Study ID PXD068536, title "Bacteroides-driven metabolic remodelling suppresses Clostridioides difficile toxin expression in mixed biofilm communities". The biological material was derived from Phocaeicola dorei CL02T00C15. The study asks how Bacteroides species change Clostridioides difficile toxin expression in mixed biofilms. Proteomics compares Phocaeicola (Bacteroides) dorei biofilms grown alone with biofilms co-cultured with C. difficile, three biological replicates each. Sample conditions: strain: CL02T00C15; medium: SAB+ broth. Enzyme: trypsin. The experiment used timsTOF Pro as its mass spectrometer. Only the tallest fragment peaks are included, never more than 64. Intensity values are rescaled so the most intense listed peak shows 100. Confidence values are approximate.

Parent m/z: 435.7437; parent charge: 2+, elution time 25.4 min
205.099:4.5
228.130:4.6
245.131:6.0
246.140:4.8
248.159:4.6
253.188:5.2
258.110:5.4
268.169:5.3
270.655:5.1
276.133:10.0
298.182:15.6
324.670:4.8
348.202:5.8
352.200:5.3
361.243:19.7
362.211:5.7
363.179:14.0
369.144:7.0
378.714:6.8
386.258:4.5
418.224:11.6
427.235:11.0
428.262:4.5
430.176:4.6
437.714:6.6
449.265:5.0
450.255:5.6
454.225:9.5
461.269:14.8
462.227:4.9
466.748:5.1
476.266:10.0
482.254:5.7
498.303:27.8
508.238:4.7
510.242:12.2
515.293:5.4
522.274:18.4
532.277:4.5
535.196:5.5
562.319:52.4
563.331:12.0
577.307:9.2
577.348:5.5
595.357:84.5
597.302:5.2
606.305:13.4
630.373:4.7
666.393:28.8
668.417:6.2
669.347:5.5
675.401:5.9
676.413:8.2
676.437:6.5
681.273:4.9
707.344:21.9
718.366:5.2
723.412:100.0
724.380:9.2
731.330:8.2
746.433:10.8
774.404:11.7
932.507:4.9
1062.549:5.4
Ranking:
#1 FGAPHITK (99%)
Molecular formula: C41H63N11O10
Error: -3.5 ppm
Explained intensity: 49%
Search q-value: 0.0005
Source protein: Chaperonin GroEL (groL, A0AA95HUB2)
Neutral mass: 869.473 Da
Residues the ladder does not order: none
Fragment annotation: 248.159 y2, 361.243 y3, 498.303 y4, 595.357 y5, 298.182 y5^2+, 666.393 y6, 723.412 y7, 362.211 y7^2+, 205.099 b2, 276.133 b3, 510.242 b5, 724.380 b7, 577.348 y5-H2O, 482.254 a5, 427.235 precursor-NH3^2+, 348.202 internal-PHI, 352.200 internal-HIT, 363.179 internal-GAPH